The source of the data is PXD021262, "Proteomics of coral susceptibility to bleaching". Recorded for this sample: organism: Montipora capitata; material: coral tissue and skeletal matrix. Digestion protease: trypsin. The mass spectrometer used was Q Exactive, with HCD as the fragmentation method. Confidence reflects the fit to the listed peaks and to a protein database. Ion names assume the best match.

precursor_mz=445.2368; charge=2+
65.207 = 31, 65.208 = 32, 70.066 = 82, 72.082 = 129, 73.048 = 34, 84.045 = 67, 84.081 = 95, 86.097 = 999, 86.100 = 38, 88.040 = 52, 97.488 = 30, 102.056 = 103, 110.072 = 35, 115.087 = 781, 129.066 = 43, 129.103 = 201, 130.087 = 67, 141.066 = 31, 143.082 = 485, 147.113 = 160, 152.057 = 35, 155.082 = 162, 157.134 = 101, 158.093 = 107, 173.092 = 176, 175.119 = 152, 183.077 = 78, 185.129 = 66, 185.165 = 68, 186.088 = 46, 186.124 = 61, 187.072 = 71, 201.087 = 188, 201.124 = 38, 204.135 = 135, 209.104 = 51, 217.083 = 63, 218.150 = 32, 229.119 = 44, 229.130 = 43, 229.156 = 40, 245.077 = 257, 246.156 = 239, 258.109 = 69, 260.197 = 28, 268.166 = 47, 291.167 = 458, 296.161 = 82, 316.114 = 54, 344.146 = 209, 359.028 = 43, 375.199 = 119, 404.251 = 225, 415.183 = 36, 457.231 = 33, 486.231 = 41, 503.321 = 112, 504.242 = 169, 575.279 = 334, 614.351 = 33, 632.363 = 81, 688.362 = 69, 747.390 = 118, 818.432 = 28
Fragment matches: 147.113 is y1; 204.135 is y2; 291.167 is y3; 404.251 is y4; 503.321 is y5; 632.363 is y6; 747.390 is y7; 818.432 is y8; 143.082 is b2; 258.109 is b3; 129.103 is y1-H2O; 130.087 is y1-NH3; 186.124 is y2-H2O; 614.351 is y6-H2O; 115.087 is a2; 187.072 is internal AD; 201.124 is internal IS; 217.083 is internal DE-CO; 229.119 is internal EV; 245.077 is internal DE; 316.114 is internal ADE; 344.146 is internal DEV; 415.183 is internal ADEV; 457.231 is internal DEVI; 72.082 is immonium V; 84.045 is immonium E-H2O; 84.081 is immonium K-NH3; 86.097 is immonium L/I; 88.040 is immonium D; 102.056 is immonium E
Peptide call: AADEVISGK
Posterior probability: 0.99
Elemental formula: C37H64N10O15
Monoisotopic mass: 888.4553 Da